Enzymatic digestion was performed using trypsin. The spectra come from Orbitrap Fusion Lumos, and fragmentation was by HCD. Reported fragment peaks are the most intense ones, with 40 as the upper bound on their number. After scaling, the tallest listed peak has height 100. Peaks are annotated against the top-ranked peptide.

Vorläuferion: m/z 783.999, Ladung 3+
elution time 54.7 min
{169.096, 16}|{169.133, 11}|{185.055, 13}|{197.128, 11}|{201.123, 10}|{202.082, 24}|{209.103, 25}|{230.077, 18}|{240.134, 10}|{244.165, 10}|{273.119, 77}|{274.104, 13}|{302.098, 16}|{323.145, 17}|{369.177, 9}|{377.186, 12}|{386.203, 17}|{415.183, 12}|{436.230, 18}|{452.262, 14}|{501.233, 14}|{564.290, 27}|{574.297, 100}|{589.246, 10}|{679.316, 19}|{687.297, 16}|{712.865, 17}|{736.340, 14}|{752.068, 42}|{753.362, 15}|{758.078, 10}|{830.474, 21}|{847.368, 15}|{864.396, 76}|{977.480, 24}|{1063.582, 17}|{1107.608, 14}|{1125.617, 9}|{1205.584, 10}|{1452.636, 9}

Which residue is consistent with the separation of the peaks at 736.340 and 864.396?
The interval measures 128.056 and matches glutamine (Q), residue mass 128.059.

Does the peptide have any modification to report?
Modified: yes (phosphorylation on S21).

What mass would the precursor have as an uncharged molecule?
2348.975 Da; that is (m/z − 1.00728) times 3.

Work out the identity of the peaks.
201.123 int LS, 202.082 y(2)-H3PO4, 209.103 b(2), 273.119 y(3)-H3PO4, 274.104 int DTG, 302.098 int GED, 323.145 b(3), 386.203 y(4)-H3PO4, 415.183 int DLGE, 436.230 b(4), 501.233 y(5)-H3PO4, 564.290 b(5), 679.316 b(6), 687.297 y(7)-H3PO4, 736.340 b(7), 847.368 b(8)-NH3, 864.396 b(8), 977.480 b(9), 1452.636 b(14)

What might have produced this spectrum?
#1 AHNLQDGQLSDTGDLGEDIAS(ph)N | 99%